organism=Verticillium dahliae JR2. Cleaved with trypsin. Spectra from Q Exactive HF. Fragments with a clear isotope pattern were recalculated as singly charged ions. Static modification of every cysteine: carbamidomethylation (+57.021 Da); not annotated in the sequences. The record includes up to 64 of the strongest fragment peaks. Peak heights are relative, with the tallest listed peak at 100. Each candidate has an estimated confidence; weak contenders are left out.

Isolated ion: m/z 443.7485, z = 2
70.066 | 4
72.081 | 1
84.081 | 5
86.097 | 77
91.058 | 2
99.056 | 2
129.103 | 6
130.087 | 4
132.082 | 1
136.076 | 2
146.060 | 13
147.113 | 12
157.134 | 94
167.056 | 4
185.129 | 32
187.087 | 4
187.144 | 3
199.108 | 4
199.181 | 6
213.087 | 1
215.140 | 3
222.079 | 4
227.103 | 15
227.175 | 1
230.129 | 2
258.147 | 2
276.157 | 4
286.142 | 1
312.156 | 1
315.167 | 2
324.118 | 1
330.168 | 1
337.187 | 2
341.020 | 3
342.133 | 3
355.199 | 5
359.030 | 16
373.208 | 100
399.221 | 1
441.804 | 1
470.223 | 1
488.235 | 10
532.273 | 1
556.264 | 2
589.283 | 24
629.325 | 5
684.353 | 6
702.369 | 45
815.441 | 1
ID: ALLTDPEK
Probability correct: 99%
Other possibilities: none close
Modifications: none; Chemical formula: C39H67N9O14; Theoretical neutral mass: 885.4807 Da; Precursor mass error: +1.9 ppm; Explained intensity: 88%; Cleavages seen: 6 of 7; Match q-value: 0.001; Neutral mass: 885.482 Da; Order not shown by the fragments: A1-L2
Assigned peaks:
ion	m/z
y1	147.113
y2	276.157
y3	373.208
y4	488.235
y5	589.283
y6	702.369
b2	185.129
y1-H2O	129.103
y1-NH3	130.087
y2-H2O	258.147
y3-H2O	355.199
y4-H2O	470.223
y5-H2O++	286.142
y6-H2O	684.353
y7-H2O++	399.221
a2	157.134
int. LT-CO	187.144
int. PE-CO	199.108
int. LL-CO	199.181
int. DP	213.087
int. LT	215.140
int. PE	227.103
int. LL	227.175
int. LTD-H2O	312.156
int. DPE-H2O	324.118
int. LTD	330.168
int. DPE	342.133
immonium P	70.066
immonium K-NH3	84.081
immonium L/I	86.097